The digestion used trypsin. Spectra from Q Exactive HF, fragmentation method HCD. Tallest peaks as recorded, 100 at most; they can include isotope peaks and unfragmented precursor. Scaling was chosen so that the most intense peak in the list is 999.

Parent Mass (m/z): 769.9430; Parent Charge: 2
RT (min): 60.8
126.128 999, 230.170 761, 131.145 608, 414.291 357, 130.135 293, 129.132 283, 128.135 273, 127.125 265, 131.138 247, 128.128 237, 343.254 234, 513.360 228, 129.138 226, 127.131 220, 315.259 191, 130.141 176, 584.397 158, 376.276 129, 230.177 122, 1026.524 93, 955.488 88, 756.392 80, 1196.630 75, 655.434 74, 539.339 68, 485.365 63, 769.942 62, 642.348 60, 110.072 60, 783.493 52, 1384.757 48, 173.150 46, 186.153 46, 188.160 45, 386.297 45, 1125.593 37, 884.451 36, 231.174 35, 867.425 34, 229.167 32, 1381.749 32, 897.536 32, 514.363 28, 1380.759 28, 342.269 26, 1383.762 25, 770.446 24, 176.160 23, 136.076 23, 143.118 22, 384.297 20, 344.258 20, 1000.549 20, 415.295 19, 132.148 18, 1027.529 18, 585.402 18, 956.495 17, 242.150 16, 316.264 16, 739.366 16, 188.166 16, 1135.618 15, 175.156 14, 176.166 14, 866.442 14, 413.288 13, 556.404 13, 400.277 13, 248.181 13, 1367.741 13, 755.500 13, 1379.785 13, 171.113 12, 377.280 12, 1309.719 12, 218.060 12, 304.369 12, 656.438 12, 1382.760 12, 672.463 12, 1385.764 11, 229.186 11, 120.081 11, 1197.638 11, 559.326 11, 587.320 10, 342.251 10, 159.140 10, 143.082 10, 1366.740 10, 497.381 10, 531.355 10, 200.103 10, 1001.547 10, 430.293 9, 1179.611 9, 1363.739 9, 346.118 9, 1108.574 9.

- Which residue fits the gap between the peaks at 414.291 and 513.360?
  The gap is 99.069, which matches valine (V), residue mass 99.068.

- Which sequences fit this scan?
  1. (tmt)-IAVAAQNCYK(tmt)	very strong, 99%

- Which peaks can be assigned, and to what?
  m/z 376.276: y(1) +K(tmt)
m/z 539.339: y(2) +Y
m/z 642.348: y(3) +C
m/z 756.392: y(4) +N
m/z 884.451: y(5) +Q
m/z 955.488: y(6) +A
m/z 1026.524: y(7) +A
m/z 1125.593: y(8) +V
m/z 1196.630: y(9) +A
m/z 343.254: b(1) +(tmt)-I
m/z 414.291: b(2) +A
m/z 513.360: b(3) +V
m/z 584.397: b(4) +A
m/z 655.434: b(5) +A
m/z 783.493: b(6) +Q
m/z 897.536: b(7) +N
m/z 1000.549: b(8) +C
m/z 739.366: y(4)-NH3
m/z 867.425: y(5)-NH3
m/z 1108.574: y(8)-NH3
m/z 1179.611: y(9)-NH3
m/z 315.259: a(1)
m/z 386.297: a(2)
m/z 485.365: a(3)
m/z 556.404: a(4)
m/z 755.500: a(6)
m/z 769.942: p^2+
m/z 143.082: internal AA
m/z 143.118: internal AV-CO
m/z 171.113: internal AV
m/z 200.103: internal AQ
m/z 218.060: internal NC
m/z 242.150: internal AVA
m/z 346.118: internal QNC
m/z 136.076: imm(Y)
m/z 230.170: tag ion
m/z 126.128: reporter ion
m/z 127.125: reporter ion
m/z 127.131: reporter ion
m/z 128.128: reporter ion
m/z 128.135: reporter ion
m/z 129.132: reporter ion
m/z 129.138: reporter ion
m/z 130.135: reporter ion
m/z 130.141: reporter ion
m/z 131.138: reporter ion
m/z 131.145: reporter ion
m/z 132.148: reporter ion isotope
m/z 231.174: tag ion isotope
m/z 316.264: a(1) isotope
m/z 344.258: b(1) isotope
m/z 377.280: y(1) isotope
m/z 415.295: b(2) isotope
m/z 514.363: b(3) isotope
m/z 585.402: b(4) isotope
m/z 656.438: b(5) isotope
m/z 770.446: p^2+ isotope
m/z 956.495: y(6) isotope
m/z 1001.547: b(8) isotope
m/z 1027.529: y(7) isotope
m/z 1197.638: y(9) isotope